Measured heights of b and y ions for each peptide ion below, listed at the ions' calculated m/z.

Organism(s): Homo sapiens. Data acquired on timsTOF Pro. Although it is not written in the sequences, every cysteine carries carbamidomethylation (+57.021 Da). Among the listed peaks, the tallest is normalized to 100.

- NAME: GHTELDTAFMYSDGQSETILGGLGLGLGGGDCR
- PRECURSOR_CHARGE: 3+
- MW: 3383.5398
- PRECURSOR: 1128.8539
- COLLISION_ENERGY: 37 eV
Peak	m/e	I(rel)	ion
1	552.24	98	b10 2+
2	621.24	74	y6
3	825.37	94	b8
4	1042.45	92	b19 2+
5	1131.56	100	y12
6	1141.54	90	y23 2+
7	1515.79	30	y16

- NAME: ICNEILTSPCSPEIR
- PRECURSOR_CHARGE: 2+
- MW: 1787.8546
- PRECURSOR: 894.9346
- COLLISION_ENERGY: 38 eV
Peak	m/e	I(rel)	ion
1	274.12	32	b2
2	388.16	36	b3
3	417.25	44	y3
4	514.30	40	y4
5	517.21	62	b4
6	601.33	14	y5
7	630.29	100	b5
8	743.38	14	b6
9	761.36	5	y6
10	844.42	3	b7
11	858.41	52	y7
12	931.46	5	b8
13	945.45	39	y8
14	1046.49	48	y9
15	1159.58	12	y10
16	1188.54	17	b10
17	1272.66	6	y11
18	1275.57	19	b11
19	1515.75	23	y13

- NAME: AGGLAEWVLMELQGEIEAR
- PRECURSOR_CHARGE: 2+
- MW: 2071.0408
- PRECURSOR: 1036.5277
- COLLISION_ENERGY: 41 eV
Peak	m/e	I(rel)	ion
1	299.17	86	b4
2	685.33	62	b7
3	784.40	75	b8
4	802.41	64	y7
5	915.49	100	y8
6	1157.57	39	b11
7	1270.65	85	b12
8	1288.66	60	y11

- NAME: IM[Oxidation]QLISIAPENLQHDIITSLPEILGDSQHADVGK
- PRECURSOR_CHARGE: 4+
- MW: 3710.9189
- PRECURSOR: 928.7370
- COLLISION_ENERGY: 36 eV
Peak	m/e	I(rel)	ion
1	261.13	65	b2
2	303.20	56	y3
3	389.19	80	b3
4	418.23	50	y4
5	489.27	39	y5
6	502.27	37	b4
7	507.24	52	y10 2+
8	615.35	90	b5
9	702.39	61	b6
10	733.37	100	y14 2+
11	815.47	57	b7
12	841.42	73	y8
13	886.51	60	b8
14	940.49	87	y18 2+
15	1013.46	13	y10
16	1413.72	25	y26 2+

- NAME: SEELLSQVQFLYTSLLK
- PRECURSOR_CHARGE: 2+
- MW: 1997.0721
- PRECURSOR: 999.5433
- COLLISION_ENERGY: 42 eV
Peak	m/e	I(rel)	ion
1	459.21	86	b4
2	460.31	48	y4
3	561.36	42	y5
4	572.29	100	b5
5	659.32	51	b6
6	724.42	33	y6
7	886.45	48	b8
8	1211.70	50	y10
9	1426.79	11	y12

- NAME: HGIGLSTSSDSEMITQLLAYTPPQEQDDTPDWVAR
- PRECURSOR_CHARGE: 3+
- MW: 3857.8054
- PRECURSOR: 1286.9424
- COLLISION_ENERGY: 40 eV
Peak	m/e	I(rel)	ion
1	345.22	100	y3
2	531.30	32	y4
3	708.33	40	b14 2+
4	743.38	12	y6
5	827.38	79	y14 2+
6	935.96	49	b18 2+
7	971.48	53	b19 2+
8	994.95	5	y17 2+
9	1051.49	34	y18 2+
10	1053.01	36	b20 2+
11	1103.54	56	b21 2+
12	1558.72	60	b29 2+

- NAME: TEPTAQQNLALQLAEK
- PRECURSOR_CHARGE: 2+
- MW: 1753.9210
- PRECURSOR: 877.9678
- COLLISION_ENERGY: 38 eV
Peak	m/e	I(rel)	ion
1	231.10	32	b2
2	276.16	91	y2
3	328.15	13	b3
4	347.19	42	y3
5	429.20	35	b4
6	460.28	51	y4
7	500.24	18	b5
8	588.34	100	y5
9	628.29	17	b6
10	701.42	12	y6
11	756.35	57	b7
12	772.46	82	y7
13	870.40	6	b8
14	885.54	25	y8
15	983.48	38	b9
16	999.58	21	y9
17	1054.52	24	b10
18	1127.64	32	y10
19	1167.60	20	b11
20	1255.70	10	y11
21	1295.66	18	b12
22	1326.74	9	y12
23	1408.74	16	b13
24	1608.82	12	b15

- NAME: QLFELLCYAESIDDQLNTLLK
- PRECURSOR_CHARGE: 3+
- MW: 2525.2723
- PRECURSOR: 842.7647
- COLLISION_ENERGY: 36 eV
Peak	m/e	I(rel)	ion
1	260.20	100	y2
2	474.33	27	y4
3	588.37	35	y5
4	630.35	81	y11 2+
5	631.34	51	b5
6	701.46	38	y6
7	744.43	46	b6
8	904.46	42	b7
9	944.54	31	y8
10	1059.57	25	y9
11	1069.54	45	y18 2+
12	1459.76	14	y13